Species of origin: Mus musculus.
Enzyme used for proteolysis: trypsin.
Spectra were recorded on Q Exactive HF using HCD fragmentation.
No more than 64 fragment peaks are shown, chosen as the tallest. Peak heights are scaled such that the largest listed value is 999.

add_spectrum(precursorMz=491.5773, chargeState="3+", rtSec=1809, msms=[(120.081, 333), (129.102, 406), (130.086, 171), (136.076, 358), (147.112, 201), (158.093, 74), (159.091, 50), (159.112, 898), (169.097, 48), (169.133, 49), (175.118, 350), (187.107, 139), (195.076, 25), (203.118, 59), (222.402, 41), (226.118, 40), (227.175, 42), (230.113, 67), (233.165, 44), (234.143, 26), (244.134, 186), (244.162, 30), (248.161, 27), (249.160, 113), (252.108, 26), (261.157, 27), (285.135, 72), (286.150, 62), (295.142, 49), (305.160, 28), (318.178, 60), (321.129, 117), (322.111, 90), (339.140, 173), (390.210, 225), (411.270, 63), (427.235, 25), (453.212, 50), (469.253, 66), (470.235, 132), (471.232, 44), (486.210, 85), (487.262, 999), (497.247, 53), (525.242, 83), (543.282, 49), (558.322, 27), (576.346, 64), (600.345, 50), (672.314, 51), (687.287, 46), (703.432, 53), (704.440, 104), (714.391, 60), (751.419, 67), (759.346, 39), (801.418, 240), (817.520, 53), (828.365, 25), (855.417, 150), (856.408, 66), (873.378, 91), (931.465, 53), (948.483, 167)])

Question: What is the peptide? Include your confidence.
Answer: SVSNHFSNLPSQR (0.99)

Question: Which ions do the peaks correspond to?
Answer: 120.081 immonium F, 158.093 y1-NH3, 159.112 a2, 169.097 b2-H2O, 175.118 y1, 187.107 b2, 244.134 y4++, 252.108 int NH, 285.135 int HF, 286.150 y2-NH3, 321.129 int SNH-H2O, 339.140 int SNH, 390.210 y3, 469.253 y4-H2O, 470.235 y4-NH3, 486.210 int SNHF, 487.262 y4, 497.247 a5, 525.242 b5, 543.282 y9++, 600.345 y5, 672.314 b6, 714.391 y6, 759.346 b7, 801.418 y7, 873.378 b8, 931.465 y8-NH3, 948.483 y8

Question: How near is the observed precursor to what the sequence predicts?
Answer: Computed m/z 491.5795, giving -4.6 ppm error.

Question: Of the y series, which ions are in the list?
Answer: y1, y3, y4, y5, y6, y7, y8 and y9.

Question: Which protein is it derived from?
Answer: Interactor of HORMAD1 protein 1 (Iho1, Q6PDM4), residues 367 to 379.